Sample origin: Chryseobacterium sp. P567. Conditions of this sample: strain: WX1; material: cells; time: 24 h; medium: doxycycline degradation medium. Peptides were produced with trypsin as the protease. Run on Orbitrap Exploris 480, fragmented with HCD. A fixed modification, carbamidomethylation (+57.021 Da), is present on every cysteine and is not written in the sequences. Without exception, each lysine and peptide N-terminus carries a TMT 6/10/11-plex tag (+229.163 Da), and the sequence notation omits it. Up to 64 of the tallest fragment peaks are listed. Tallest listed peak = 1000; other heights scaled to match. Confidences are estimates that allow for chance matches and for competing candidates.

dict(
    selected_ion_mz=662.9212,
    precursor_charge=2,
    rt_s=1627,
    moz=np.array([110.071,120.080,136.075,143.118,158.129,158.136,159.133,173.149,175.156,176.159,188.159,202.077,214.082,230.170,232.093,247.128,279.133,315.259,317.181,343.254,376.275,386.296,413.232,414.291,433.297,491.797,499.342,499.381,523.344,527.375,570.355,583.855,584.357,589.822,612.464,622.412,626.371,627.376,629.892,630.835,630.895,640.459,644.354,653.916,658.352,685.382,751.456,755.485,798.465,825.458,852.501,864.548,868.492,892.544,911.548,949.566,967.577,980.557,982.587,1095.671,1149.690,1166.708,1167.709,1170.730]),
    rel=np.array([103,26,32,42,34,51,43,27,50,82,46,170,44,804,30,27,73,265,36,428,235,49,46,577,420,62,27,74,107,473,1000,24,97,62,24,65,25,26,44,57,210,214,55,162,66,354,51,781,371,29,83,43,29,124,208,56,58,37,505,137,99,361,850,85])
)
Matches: {"IAIIDHGK": "almost certain"}
Chemical formula: C55[13C]8H107N13[15N]2O15
Theoretical neutral mass: 1323.8280 Da
Precursor error: -0.1 ppm
Intensity explained: 67%
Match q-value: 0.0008
Labelled peaks: 376.275 = y1, 433.297 = y2, 570.355 = y3, 685.382 = y4, 798.465 = y5, 911.548 = y6, 982.587 = y7, 491.797 = y7++, 343.254 = b1, 414.291 = b2, 527.375 = b3, 640.459 = b4, 755.485 = b5, 892.544 = b6, 949.566 = b7, 315.259 = a1, 386.296 = a2, 499.381 = a3, 612.464 = a4, 864.548 = a6, 653.916 = parent-H2O++, 110.071 = imm H, 230.170 = tag ion